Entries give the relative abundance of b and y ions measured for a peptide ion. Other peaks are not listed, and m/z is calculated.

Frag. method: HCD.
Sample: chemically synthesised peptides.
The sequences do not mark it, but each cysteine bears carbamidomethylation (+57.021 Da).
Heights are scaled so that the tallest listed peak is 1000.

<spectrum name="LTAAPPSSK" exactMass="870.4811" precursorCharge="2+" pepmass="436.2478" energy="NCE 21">
<masses>215.139 258.145 286.176 329.182 357.213 379.706 418.230 515.282 586.320 657.357 758.404</masses>
<heights>650 50 60 30 160 150 20 610 230 1000 170</heights>
<ann>"b2" "y5^2+" "b3" "y7^2+" "b4" "y8^2+" "y4" "y5" "y6" "y7" "y8"</ann>
</spectrum>

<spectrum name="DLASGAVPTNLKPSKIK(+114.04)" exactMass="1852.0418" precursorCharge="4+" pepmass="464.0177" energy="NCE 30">
<masses>131.081 229.118 261.156 300.155 343.713 374.240 407.761 413.919 444.209 502.335 515.246 521.324 571.848 589.367 614.314 620.375 669.909 676.364 686.420 705.427 733.938 777.454 814.515 927.599 1041.641 1142.689 1239.742</masses>
<heights>40 180 120 60 30 80 20 190 60 30 160 70 110 40 30 1000 80 20 480 20 70 30 80 30 20 10 10</heights>
<ann>"y1^2+" "b2" "y1" "b3" "y5^2+" "y2" "y6^2+" "y10^3+" "b5" "y3" "b6" "y8^2+" "y9^2+" "y4" "b7" "y10^2+" "y11^2+" "b14^2+" "y5" "y12^2+" "y13^2+" "y14^2+" "y6" "y7" "y8" "y9" "y10"</ann>
</spectrum>

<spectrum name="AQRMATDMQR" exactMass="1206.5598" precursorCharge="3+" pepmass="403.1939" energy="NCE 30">
<masses>175.119 178.606 200.103 244.126 303.178 356.204 434.218 487.245 504.739 549.245 558.282 568.769 650.293 659.329 721.330 774.356 852.370</masses>
<heights>670 260 70 30 440 480 1000 220 410 840 290 420 460 30 160 120 40</heights>
<ann>"y1" "b3^2+" "b2" "b4^2+" "y2" "b3" "y3" "b4" "y8^2+" "y4" "b5" "y9^2+" "y5" "b6" "y6" "b7" "y7"</ann>
</spectrum>

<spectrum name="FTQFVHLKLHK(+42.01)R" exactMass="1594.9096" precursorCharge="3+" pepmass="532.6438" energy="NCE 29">
<masses>175.119 241.645 249.123 298.187 345.224 362.235 377.182 418.777 482.283 487.306 536.841 595.367 610.375 674.404 723.462 724.928 760.378 836.547 973.605 1072.674</masses>
<heights>90 30 280 20 70 40 80 90 180 340 320 230 780 960 240 1000 10 170 130 30</heights>
<ann>"y1" "y3^2+" "b2" "y4^2+" "y2" "y5^2+" "b3" "y6^2+" "y3" "y7^2+" "y8^2+" "y4" "y9^2+" "y10^2+" "y5" "y11^2+" "b6" "y6" "y7" "y8"</ann>
</spectrum>